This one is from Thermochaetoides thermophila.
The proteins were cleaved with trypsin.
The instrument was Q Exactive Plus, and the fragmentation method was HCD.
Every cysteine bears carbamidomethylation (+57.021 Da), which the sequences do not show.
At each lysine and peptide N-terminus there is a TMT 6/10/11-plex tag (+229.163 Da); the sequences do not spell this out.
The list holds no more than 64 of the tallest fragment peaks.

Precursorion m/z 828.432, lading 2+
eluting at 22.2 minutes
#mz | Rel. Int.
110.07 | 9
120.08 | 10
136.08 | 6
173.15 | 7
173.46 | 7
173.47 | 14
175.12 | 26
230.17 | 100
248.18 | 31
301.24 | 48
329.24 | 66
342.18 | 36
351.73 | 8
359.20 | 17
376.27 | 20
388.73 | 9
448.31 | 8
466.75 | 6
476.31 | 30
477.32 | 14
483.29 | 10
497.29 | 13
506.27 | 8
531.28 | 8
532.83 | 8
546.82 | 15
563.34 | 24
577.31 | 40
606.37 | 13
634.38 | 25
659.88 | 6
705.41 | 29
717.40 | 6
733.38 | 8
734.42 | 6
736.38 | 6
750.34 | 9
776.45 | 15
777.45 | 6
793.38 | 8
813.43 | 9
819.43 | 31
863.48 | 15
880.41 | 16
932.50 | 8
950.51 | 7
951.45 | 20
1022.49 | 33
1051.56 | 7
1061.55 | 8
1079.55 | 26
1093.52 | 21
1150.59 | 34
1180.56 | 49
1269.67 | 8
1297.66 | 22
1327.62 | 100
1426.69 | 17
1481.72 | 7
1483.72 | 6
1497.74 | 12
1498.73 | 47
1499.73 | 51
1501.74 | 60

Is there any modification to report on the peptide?
No.

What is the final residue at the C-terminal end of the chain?
R = arginine.

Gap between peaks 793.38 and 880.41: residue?
Spacing 87.03 -> serine (S), residue mass 87.03.

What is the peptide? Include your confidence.
1. VFSAAASSEAFPSR | almost certain

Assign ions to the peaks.
* 120.08 = imm. F
* 175.12 = y1
* 230.17 = tag ion
* 301.24 = a1
* 329.24 = b1
* 342.18 = y3-NH3
* 359.20 = y3
* 448.31 = a2
* 476.31 = b2
* 506.27 = y4
* 563.34 = b3
* 577.31 = y5
* 634.38 = b4
* 705.41 = b5
* 776.45 = b6
* 793.38 = y7
* 819.43 = parent-H2O^2
* 863.48 = b7
* 880.41 = y8
* 932.50 = b8-H2O
* 950.51 = b8
* 951.45 = y9
* 1022.49 = y10
* 1051.56 = a9
* 1061.55 = b9-H2O
* 1079.55 = b9
* 1093.52 = y11
* 1150.59 = b10
* 1180.56 = y12
* 1269.67 = a11
* 1297.66 = b11
* 1327.62 = y13

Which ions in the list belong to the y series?
y1, y3, y4, y5, y7, y8, y9, y10, y11, y12 and y13.

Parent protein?
Mitochondrial protein (CTHT_0016250, G0S276, Chaetomium thermophilum), residues 282 to 295.

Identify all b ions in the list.
b1, b2, b3, b4, b5, b6, b7, b8, b9, b10 and b11.

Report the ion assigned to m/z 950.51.
Peak m/z 950.51 -> b8: the first 8 residues (VFSAAASS), charge 1+.